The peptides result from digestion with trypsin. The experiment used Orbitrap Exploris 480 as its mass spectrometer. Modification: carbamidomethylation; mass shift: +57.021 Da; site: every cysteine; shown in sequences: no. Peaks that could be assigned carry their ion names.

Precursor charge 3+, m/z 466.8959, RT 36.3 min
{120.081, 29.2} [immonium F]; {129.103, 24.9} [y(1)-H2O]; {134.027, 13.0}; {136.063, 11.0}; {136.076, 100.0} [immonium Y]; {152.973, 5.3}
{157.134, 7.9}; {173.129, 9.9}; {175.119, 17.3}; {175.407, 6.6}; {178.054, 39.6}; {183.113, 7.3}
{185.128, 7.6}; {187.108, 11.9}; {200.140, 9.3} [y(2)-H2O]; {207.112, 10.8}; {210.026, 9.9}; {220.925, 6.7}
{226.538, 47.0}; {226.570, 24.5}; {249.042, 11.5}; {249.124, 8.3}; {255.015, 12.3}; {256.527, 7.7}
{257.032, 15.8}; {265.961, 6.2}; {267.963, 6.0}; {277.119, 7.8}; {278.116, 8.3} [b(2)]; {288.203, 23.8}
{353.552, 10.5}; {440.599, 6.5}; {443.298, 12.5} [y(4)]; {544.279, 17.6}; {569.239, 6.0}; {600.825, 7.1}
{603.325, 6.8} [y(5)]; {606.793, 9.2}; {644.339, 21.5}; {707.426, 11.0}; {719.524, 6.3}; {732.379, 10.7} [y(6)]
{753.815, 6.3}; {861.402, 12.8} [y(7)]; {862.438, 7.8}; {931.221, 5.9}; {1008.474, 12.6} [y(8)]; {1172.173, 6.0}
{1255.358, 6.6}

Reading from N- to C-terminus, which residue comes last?
Lysine, symbol K.

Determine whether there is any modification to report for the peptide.
No, there is none to report.

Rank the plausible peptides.
YNIFEECPKAK, 99%